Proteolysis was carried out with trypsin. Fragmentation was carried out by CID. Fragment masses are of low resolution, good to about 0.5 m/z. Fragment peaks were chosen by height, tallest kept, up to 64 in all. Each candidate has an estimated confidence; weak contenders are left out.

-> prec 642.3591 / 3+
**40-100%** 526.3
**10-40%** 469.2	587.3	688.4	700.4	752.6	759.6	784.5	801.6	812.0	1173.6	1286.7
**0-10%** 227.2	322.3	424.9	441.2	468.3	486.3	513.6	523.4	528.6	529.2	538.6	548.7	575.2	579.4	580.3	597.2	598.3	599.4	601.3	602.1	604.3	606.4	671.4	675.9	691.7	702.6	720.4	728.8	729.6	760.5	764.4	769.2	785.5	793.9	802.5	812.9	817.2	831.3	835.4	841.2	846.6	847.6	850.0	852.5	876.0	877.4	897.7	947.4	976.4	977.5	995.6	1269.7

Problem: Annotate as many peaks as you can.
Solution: 322.3: y2 +FR, 469.2: y3 +F, 526.3: y4 +G, 752.6: y6 +LL, 995.6: y8 +NE, 675.9: y11^2 +LIE, 850.0: y14^2 +YNA, 227.2: b2 +II, 688.4: b6, 801.6: b7 +I, 1173.6: b10 +ENE, 587.3: b10^2, 1286.7: b11 +L, 700.4: b12^2 +L, 876.0: b15^2 +GFF, 977.5: y8-H2O, 759.6: y13-H2O^2, 841.2: y14-H2O^2, 486.3: b4-H2O, 671.4: b6-NH3, 784.5: b7-NH3, 1269.7: b11-NH3, 785.5: b7-NH3 isotope

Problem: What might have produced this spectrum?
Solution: {"IIYNALIENELLGFFR": "99%"}